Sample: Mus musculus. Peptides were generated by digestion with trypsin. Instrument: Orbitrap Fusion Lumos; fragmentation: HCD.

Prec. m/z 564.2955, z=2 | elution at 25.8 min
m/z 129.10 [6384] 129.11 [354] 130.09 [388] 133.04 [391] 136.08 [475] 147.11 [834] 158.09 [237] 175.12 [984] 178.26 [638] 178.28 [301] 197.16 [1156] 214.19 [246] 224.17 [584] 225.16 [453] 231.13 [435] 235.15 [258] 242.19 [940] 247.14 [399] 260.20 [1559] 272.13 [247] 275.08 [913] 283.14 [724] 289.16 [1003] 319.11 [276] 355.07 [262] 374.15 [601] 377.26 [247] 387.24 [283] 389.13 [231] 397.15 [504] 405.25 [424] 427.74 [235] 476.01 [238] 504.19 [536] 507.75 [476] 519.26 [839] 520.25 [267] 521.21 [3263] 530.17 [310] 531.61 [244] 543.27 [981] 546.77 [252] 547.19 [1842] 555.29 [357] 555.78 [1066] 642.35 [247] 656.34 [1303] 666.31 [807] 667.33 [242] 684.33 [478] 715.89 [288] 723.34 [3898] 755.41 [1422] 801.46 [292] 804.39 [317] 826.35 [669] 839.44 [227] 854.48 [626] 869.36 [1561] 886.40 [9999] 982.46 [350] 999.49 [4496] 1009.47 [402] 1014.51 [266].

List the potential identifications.
KLYGFTENR - near certain

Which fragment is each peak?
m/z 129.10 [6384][none] 129.11 [354][Imm-R] 130.09 [388][none] 133.04 [391][none] 136.08 [475][Imm-Y] 147.11 [834][none] 158.09 [237][y1-17] 175.12 [984][y1] 178.26 [638][none] 178.28 [301][none] 197.16 [1156][none] 214.19 [246][a2] 224.17 [584][b2-18] 225.16 [453][b2-17] 231.13 [435][none] 235.15 [258][none] 242.19 [940][b2] 247.14 [399][none] 260.20 [1559][none] 272.13 [247][y2-17] 275.08 [913][none] 283.14 [724][none] 289.16 [1003][y2] 319.11 [276][none] 355.07 [262][none] 374.15 [601][none] 377.26 [247][a3] 387.24 [283][b3-18] 389.13 [231][none] 397.15 [504][none] 405.25 [424][b3] 427.74 [235][none] 476.01 [238][none] 504.19 [536][none] 507.75 [476][none] 519.26 [839][none] 520.25 [267][none] 521.21 [3263][none] 530.17 [310][none] 531.61 [244][none] 543.27 [981][none] 546.77 [252][none] 547.19 [1842][none] 555.29 [357][p-18^2+] 555.78 [1066][p-17^2+] 642.35 [247][none] 656.34 [1303][none] 666.31 [807][y5] 667.33 [242][none] 684.33 [478][none] 715.89 [288][none] 723.34 [3898][y6] 755.41 [1422][none] 801.46 [292][none] 804.39 [317][none] 826.35 [669][none] 839.44 [227][none] 854.48 [626][none] 869.36 [1561][none] 886.40 [9999][y7] 982.46 [350][y8-17] 999.49 [4496][y8] 1009.47 [402][none] 1014.51 [266][none].

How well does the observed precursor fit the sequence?
By calculation the m/z is 564.2958, which means an error of -0.6 ppm.

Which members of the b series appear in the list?
b2 and b3.